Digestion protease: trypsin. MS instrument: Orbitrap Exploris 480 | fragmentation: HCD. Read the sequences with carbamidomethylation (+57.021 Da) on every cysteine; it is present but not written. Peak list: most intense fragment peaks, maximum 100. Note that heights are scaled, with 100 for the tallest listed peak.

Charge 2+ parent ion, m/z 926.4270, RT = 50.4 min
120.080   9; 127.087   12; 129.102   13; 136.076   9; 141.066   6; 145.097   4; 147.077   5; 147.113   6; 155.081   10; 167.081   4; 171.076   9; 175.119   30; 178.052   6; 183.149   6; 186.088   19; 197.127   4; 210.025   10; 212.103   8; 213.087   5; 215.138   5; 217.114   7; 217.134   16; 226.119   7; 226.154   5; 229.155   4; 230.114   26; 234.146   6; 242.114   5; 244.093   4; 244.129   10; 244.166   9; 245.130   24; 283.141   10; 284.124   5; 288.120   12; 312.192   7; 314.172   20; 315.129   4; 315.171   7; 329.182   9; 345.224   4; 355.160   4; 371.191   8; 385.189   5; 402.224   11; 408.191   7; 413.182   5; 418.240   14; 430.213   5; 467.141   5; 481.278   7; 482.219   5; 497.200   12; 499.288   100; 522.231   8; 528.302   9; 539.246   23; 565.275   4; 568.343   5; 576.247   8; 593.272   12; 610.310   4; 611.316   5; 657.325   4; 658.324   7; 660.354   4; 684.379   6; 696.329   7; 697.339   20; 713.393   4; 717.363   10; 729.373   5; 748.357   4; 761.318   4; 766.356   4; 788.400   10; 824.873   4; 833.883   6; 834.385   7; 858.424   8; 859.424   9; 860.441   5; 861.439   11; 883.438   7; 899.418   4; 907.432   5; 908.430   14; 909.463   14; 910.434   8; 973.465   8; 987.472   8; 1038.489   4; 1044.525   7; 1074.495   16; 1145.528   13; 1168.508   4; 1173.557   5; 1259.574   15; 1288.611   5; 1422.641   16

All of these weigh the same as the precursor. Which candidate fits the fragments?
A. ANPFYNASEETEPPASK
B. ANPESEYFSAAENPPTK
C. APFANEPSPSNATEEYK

Option A.

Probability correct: 99%
Assignments: y1 147.113; y2 234.146; y5 499.288; y7 729.373; y8 858.424; y9 987.472; y10 1074.495; y11 1145.528; y12 1259.574; y13 1422.641; y15++ 833.883; b2 186.088; b3 283.141; b4 430.213; b5 593.272; y1-H2O 129.102; y5-H2O 481.278; y15-H2O++ 824.873; b4-NH3 413.182; b5-NH3 576.247; b7-NH3 761.318; a5 565.275; internal ASE 288.120; internal PFY 408.191; imm. F 120.080; imm. Y 136.076; y15++ M+1 834.385